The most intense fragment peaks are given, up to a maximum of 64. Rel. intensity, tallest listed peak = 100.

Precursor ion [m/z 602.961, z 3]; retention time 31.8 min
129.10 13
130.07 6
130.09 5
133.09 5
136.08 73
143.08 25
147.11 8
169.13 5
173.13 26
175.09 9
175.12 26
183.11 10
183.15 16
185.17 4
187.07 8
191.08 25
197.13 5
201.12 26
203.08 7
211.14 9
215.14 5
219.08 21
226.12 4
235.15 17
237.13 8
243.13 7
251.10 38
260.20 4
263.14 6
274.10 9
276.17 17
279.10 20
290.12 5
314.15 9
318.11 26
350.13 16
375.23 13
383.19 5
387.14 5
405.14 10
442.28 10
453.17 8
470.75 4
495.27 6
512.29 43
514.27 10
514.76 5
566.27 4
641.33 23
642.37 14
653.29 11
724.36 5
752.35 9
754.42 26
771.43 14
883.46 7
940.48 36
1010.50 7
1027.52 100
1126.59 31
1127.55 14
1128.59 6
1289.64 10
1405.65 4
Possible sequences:
#1 ISMADYVSGELEHVTR (almost certain, 99%)
Modifications: none; Molecular formula: C77H123N21O27S; Intensity explained: 74%; Bond coverage: 12 of 15; From protein: ATP-dependent 6-phosphofructokinase, liver type (Pfkl, P12382); Species: Mus musculus; Precursor neutral mass: 1805.861 Da; Residues whose order the peaks leave open: I1-S2, M3-D5
Labelled peaks: 175.12 [y1], 276.17 [y2], 375.23 [y3], 512.29 [y4], 641.33 [y5], 754.42 [y6], 883.46 [y7], 940.48 [y8], 470.75 [y8^2+], 1027.52 [y9], 1126.59 [y10], 1289.64 [y11], 201.12 [b2], 495.27 [y4-NH3], 183.11 [b2-H2O], 314.15 [b3-H2O], 173.13 [a2], 175.09 [internal MA-CO], 191.08 [internal SM-CO], 203.08 [internal MA], 215.14 [internal EL-CO], 219.08 [internal SM], 235.15 [internal YV-CO], 237.13 [internal HV], 243.13 [internal EL], 251.10 [internal DY-CO], 263.14 [internal YV], 274.10 [internal SGE], 279.10 [internal DY], 290.12 [internal SMA], 318.11 [internal MAD], 350.13 [internal ADY], 405.14 [internal SMAD], 136.08 [Y immonium]

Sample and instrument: Taxon: Mus musculus. Recorded for this sample: strain: C57BL/6J; material: retina; extract: global proteome (no glycan enrichment). Enzymatic digestion was performed using trypsin. Instrument used: LTQ Orbitrap Velos. Fragmentation used: HCD.